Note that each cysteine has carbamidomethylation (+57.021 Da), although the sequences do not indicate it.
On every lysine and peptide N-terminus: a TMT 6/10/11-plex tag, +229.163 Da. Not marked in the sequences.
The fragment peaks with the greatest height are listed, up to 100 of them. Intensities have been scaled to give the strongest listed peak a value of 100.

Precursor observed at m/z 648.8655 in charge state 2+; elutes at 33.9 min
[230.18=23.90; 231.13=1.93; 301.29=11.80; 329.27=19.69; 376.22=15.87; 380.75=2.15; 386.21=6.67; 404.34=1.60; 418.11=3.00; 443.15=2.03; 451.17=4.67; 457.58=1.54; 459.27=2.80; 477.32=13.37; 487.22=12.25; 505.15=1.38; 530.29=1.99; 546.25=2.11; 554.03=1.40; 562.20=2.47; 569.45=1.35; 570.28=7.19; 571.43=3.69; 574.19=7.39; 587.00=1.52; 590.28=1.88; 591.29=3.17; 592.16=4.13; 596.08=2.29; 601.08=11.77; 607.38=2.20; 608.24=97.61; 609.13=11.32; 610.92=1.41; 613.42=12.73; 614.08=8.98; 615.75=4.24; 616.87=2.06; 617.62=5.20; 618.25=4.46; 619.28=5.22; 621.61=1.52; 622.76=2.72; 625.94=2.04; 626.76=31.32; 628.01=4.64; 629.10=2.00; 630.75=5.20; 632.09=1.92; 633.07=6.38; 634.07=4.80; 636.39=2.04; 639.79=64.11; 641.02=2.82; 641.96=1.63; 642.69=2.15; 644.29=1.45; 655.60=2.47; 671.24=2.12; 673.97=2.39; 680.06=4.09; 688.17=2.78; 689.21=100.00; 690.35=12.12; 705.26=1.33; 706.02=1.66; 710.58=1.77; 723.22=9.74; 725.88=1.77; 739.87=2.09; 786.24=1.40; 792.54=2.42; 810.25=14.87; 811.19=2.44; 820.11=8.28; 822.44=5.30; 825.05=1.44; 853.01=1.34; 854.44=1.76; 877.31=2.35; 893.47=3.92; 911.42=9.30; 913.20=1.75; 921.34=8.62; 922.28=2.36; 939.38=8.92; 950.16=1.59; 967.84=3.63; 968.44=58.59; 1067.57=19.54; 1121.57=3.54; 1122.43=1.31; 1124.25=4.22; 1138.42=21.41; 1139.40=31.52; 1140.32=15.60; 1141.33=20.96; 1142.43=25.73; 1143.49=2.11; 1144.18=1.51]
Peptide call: VGTSDMTK (very strong)
Mods: only the fixed ones
Calculated mass: 1295.7161 Da
Precursor error: +0.3 ppm
Explained intensity: 55%
Cleavages seen: 7 of 7
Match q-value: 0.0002
Source protein: Cation-independent mannose-6-phosphate receptor (Igf2r, Q07113)
Residues: 2200-2207
Neutral mass: 1295.716 Da
What each peak is: a1 = 301.29 | b1 = 329.27 | y1 = 376.22 | b2 = 386.21 | y2 = 477.32 | b3 = 487.22 | b4 = 574.19 | y3-NH3 = 591.29 | y3 = 608.24 | y3+i = 609.13 | p-H2O²⁺ = 639.79 | b5-H2O = 671.24 | b5 = 689.21 | b5+i = 690.35 | y4 = 723.22 | y5 = 810.25 | y5+i = 811.19 | b6 = 820.11 | y6 = 911.42 | b7 = 921.34 | b7+i = 922.28 | y7 = 968.44

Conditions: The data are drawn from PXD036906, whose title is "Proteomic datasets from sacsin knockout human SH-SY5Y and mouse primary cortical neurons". This sample is of Mus musculus origin. The study asks how loss of sacsin, the protein mutated in the inherited cerebellar ataxia ARSACS, causes cellular deficits. Sacsin knockout and wild type human SH-SY5Y cells and mouse primary cortical neurons were profiled by proteome, phosphoproteome, kinome and surfaceome analyses. The single run here is a TMT-multiplexed primary neuron proteome search result that combines both genotypes. Proteins were proteolysed with trypsin. Peptides were fragmented with CID. The fragment scans are low resolution (about ±0.5 m/z).